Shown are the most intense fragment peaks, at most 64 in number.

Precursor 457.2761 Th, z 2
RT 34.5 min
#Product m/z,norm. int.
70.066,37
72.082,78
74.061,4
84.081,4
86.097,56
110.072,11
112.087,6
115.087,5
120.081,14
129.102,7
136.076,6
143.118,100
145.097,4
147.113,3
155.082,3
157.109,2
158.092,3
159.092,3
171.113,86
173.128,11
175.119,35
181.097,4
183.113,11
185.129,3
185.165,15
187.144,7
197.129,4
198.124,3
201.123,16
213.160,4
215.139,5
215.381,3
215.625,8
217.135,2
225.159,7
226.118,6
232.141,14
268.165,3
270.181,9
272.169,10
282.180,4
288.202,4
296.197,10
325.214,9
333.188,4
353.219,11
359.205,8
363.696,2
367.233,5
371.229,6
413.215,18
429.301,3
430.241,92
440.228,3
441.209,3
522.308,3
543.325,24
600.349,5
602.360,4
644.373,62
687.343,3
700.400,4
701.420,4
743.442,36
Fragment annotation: 175.119 [y1 +R], 333.188 [y3 +GT], 430.241 [y4 +P], 215.625 [y4++], 543.325 [y5 +L], 272.169 [y5++], 644.373 [y6 +T], 743.442 [y7 +V], 171.113 [b2 +AV], 270.181 [b3 +V], 371.229 [b4 +T], 157.109 [y1-H2O], 158.092 [y1-NH3], 413.215 [y4-NH3], 353.219 [b4-H2O], 143.118 [a2], 155.082 [internal-PG], 173.128 [internal-VT-CO], 183.113 [internal-VT-H2O], 187.144 [internal-TL-CO], 197.129 [internal-TL-H2O], 201.123 [internal-VT], 215.139 [internal-TL], 268.165 [internal-LPG], 70.066 [imm(P)], 72.082 [imm(V)], 74.061 [imm(T)], 86.097 [imm(L/I)], 112.087 [imm(R-NH3)]
What it could be:
1. AVVTLPGTR (0.99)
Formula: C40H72N12O12
Precursor error: -1.8 ppm
Share of listed intensity explained: 80%
Neutral mass: 912.538 Da
Residues whose order the peaks leave open: A1-V2, G7-T8

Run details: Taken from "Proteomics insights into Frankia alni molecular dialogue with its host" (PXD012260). Source organism: Frankia alni ACN14a. Recorded for this sample: strain: ACN14a. Protein cleavage by trypsin. Note that the instrument was Q Exactive.